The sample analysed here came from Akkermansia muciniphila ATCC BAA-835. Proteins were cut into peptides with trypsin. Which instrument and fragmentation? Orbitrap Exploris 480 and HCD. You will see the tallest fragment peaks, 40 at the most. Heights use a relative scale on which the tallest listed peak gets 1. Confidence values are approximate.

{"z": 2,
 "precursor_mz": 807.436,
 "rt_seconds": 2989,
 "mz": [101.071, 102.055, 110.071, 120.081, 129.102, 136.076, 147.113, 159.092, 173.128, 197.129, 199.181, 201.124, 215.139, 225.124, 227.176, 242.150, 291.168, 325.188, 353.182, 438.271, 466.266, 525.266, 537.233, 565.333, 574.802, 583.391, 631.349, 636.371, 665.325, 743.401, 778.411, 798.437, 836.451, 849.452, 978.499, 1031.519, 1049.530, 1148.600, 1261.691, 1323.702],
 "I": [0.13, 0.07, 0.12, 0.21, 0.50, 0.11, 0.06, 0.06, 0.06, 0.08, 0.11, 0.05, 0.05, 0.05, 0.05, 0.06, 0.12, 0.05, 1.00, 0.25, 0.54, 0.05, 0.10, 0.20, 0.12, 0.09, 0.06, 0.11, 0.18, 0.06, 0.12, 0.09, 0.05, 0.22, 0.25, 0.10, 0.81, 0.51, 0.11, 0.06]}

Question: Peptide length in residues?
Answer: Number of residues: 15.

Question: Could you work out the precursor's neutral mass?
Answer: It is 1612.857 Da, since (m/z − 1.00728) × 2 gives that value.

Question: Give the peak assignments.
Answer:
147.113 → y1
291.168 → y3
537.233 → y5
665.325 → y6
778.411 → y7
849.452 → y8
978.499 → y9
1049.530 → y10
525.266 → y10(2+)
1148.600 → y11
574.802 → y11(2+)
1261.691 → y12
631.349 → y12(2+)
225.124 → b2
353.182 → b3
466.266 → b4
565.333 → b5
636.371 → b6
836.451 → b8
1323.702 → b12
129.102 → y1-H2O
1031.519 → y10-H2O
743.401 → y14-NH3(2+)
197.129 → a2
325.188 → a3
438.271 → a4
798.437 → prec-H2O(2+)
242.150 → int. LQ
101.071 → immonium Q
102.055 → immonium E

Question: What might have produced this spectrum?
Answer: [Gln->pyro-Glu]-QLQIVAEAIKMDSGK
Conf.: very high, 99%